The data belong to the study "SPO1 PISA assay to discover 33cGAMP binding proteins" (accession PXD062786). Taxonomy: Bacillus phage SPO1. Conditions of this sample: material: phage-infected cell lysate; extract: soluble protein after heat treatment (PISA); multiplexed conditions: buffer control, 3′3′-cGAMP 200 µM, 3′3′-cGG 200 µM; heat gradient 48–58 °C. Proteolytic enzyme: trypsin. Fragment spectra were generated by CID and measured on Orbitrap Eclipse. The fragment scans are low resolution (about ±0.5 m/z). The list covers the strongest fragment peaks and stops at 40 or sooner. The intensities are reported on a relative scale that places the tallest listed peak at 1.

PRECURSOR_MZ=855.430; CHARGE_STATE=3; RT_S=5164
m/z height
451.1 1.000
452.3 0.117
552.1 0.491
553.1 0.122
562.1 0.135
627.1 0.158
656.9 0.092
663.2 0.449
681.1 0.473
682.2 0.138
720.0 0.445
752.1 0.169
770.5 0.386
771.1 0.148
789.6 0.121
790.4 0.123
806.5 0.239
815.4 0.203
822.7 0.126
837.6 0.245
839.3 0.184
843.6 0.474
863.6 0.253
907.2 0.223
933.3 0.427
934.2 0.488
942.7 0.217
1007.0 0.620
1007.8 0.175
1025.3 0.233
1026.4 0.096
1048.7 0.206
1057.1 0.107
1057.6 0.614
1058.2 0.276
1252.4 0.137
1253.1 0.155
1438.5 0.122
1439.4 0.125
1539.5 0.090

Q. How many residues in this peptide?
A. Length: 18 residues.

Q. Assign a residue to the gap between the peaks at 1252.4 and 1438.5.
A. The residue mass of tryptophan (W) is 186.1, which matches the gap of 186.1.

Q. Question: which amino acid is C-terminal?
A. That is lysine (K).

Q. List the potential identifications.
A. [TMTpro]-TASVQNM[Oxidation]AEWTGESAETK[TMTpro]
Confidence in the match: high, 99%
Next best: nothing close

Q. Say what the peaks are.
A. 451.1 = y1; 452.3 = y1 M+1; 552.1 = y2; 553.1 = y2 M+1; 562.1 = b8^2+; 627.1 = b9^2+; 656.9 = y9^2+; 663.2 = b4; 681.1 = y3; 682.2 = y3 M+1; 720.0 = b10^2+; 752.1 = y4; 770.5 = b11^2+; 789.6 = b12-H2O^2+; 839.3 = y5; 863.6 = b13^2+; 907.2 = b14^2+; 933.3 = b15-H2O^2+; 1007.0 = b16^2+; 1025.3 = y7; 1026.4 = y7 M+1; 1048.7 = b17-H2O^2+ or b17-NH3^2+; 1057.6 = b17^2+; 1252.4 = b9; 1438.5 = b10; 1439.4 = b10 M+1; 1539.5 = b11

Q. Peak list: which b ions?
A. b4, b8, b9, b10, b11, b13, b14, b16 and b17.

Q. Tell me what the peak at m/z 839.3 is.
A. m/z 839.3: y5, the last 5 residues (SAETK), charge 1+.

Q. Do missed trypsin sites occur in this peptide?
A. The peptide contains none.